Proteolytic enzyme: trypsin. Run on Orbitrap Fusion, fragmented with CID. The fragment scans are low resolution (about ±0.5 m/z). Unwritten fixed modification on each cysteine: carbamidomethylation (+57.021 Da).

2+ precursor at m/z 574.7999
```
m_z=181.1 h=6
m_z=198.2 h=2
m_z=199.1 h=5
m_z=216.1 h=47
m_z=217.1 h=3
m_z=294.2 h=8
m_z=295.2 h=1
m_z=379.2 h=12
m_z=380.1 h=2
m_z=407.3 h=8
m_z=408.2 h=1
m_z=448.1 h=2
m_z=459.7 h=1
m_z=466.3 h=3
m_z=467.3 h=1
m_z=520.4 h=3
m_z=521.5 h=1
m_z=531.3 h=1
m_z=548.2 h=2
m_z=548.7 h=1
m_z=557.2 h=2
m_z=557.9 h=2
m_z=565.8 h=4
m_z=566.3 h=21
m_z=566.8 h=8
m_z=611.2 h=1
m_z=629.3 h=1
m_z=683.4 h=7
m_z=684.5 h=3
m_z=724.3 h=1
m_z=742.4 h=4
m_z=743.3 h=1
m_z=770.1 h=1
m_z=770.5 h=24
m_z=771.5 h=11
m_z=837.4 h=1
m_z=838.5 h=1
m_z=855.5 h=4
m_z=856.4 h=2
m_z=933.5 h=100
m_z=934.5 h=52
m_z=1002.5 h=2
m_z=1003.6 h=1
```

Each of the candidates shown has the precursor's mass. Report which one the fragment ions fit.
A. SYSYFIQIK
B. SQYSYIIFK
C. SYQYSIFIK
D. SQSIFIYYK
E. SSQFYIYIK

B, namely SQYSYIIFK. For the b and y ions, the match counts are 2 for A, 15 for B, 8 for C, 5 for D and 2 for E.

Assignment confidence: 0.99
Fragment matches:
199.1: b2-NH3
216.1: b2
294.2: y2
379.2: b3
380.1: b3 isotope
407.3: y3
408.2: y3 isotope
466.3: b4
520.4: y4
521.5: y4 isotope
565.8: prec-H2O 2+
629.3: b5
683.4: y5
684.5: y5 isotope
742.4: b6
743.3: b6 isotope
770.5: y6
771.5: y6 isotope
855.5: b7
856.4: b7 isotope
933.5: y7
934.5: y7 isotope
1002.5: b8
1003.6: b8 isotope